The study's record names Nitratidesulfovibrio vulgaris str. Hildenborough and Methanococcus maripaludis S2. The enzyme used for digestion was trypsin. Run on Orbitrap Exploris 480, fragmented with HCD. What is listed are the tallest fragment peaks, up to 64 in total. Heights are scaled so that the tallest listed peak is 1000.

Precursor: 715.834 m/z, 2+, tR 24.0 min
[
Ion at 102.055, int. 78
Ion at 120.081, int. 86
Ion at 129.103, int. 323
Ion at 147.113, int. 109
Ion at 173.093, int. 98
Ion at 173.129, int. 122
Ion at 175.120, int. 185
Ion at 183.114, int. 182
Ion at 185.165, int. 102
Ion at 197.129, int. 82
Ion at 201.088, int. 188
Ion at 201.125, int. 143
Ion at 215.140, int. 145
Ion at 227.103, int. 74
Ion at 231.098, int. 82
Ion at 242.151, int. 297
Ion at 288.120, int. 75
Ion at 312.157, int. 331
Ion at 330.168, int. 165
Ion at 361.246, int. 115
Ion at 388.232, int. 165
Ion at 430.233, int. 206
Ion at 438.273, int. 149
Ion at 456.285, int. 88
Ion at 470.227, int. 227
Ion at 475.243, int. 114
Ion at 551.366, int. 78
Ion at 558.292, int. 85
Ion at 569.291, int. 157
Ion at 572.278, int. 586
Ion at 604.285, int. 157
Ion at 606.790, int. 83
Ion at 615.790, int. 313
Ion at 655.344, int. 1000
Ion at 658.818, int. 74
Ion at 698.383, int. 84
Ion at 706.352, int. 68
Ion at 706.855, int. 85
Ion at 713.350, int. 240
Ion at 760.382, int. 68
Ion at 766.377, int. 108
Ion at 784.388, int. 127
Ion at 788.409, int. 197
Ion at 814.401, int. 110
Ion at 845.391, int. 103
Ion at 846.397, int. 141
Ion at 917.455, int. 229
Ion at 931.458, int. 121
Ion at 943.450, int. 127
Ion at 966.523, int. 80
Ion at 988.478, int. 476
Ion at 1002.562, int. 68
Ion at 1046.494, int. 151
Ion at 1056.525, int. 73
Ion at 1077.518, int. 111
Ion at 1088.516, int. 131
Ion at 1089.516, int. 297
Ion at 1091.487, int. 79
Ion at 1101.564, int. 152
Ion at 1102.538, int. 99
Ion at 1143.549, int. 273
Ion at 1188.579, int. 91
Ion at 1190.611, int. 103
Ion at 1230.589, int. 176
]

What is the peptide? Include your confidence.
#1 AESPEEALEHYR (very strong)

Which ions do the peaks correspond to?
175.120: y1 +R
475.243: y3 +HY
604.285: y4 +E
788.409: y6 +AL
917.455: y7 +E
1046.494: y8 +E
1143.549: y9 +P
572.278: y9^2
1230.589: y10 +S
615.790: y10^2
201.088: b2 +AE
288.120: b3 +S
606.790: y10-H2O^2
173.093: a2
102.055: immonium E